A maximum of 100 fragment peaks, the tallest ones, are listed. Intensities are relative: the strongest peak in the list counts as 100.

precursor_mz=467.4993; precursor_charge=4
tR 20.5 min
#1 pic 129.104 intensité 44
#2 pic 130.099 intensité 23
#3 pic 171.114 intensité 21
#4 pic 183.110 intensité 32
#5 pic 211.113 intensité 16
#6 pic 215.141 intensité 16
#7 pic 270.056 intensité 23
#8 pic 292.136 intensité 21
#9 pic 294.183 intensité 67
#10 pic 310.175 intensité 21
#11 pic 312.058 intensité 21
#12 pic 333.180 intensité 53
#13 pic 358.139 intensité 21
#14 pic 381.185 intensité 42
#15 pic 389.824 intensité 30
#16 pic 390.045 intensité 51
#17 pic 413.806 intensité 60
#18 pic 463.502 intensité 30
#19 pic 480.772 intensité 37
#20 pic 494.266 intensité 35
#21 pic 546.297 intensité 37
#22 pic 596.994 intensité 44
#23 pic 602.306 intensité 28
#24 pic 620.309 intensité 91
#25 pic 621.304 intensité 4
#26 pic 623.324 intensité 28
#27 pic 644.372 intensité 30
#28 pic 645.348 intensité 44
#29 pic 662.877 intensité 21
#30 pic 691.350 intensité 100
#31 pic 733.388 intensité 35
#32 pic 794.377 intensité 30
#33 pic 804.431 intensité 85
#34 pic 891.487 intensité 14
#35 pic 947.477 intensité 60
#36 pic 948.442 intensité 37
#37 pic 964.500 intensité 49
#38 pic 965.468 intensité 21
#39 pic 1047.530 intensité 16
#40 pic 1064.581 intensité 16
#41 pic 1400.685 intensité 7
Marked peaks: y3 = 333.180, y5 = 620.309, y6 = 691.350, y7 = 804.431, y9^2 = 480.772, b4 = 381.185, b5 = 494.266, b6 = 623.324, b8 = 794.377, b10 = 964.500, y1-H2O = 129.104, y5-H2O = 602.306, b3-H2O = 292.136, b10-NH3 = 947.477, GL internal = 171.114
Peptide call: TAHALENGLGVIAC[+71.0371]IGEK
Est. probability: 99%
Formula: C80H135N23O26S
Explained intensity: 50%
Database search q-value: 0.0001
Protein: Triosephosphate isomerase (tpi1b, A0A8P4KHR7)
Species: Dicentrarchus labrax
Neutral mass: 1865.968 Da

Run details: Species: Dicentrarchus labrax. Experimental condition: run type: pooled QC. The proteins underwent trypsin digestion. Acquisition instrument: TripleTOF 5600.